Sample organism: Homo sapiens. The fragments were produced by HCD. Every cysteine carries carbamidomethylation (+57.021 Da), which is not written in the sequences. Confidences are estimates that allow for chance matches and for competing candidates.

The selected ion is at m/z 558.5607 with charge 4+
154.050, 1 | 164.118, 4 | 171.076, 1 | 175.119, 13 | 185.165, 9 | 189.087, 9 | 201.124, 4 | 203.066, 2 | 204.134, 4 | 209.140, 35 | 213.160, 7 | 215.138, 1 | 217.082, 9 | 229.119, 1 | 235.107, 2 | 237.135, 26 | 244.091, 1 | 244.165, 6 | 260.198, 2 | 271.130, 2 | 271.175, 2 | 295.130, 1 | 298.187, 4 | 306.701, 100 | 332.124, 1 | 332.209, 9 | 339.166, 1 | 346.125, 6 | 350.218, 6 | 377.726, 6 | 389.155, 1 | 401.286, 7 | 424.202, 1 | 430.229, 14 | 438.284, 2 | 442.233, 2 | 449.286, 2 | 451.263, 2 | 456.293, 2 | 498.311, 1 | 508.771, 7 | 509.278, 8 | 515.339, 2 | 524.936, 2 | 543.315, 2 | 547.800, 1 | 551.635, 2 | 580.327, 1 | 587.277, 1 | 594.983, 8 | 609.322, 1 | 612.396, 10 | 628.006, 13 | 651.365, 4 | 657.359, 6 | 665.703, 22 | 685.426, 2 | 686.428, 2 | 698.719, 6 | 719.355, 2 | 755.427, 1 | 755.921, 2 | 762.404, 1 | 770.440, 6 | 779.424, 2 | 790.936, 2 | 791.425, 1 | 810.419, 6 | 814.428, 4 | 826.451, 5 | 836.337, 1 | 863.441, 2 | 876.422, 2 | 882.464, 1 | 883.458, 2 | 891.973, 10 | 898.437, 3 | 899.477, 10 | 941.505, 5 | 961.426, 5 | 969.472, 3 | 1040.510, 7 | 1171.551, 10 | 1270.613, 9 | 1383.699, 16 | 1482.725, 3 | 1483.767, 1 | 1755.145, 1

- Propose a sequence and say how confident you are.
  1) HVIVMAATNRPNSIDPALRR (firm)

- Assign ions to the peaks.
  * 175.119 = y1
* 185.165 = int(VI-CO)
* 201.124 = int(SI)
* 209.140 = a2
* 213.160 = int(VI)
* 229.119 = int(ID)
* 237.135 = b2
* 298.187 = y5-NH3++
* 306.701 = y5++
* 332.209 = b3-H2O
* 350.218 = b3
* 438.284 = int(PALR)
* 449.286 = b4
* 498.311 = y4-NH3
* 515.339 = y4
* 580.327 = b5
* 594.983 = y16+++
* 612.396 = y5
* 628.006 = y17+++
* 651.365 = b6
* 665.703 = y18+++
* 698.719 = y19+++
* 790.936 = y14++
* 810.419 = b15++
* 826.451 = y15++
* 883.458 = y16-NH3++
* 891.973 = y16++
* 941.505 = y17++

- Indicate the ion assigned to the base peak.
  It is y5++ at m/z 306.701: the last 5 residues (PALRR), charge 2+.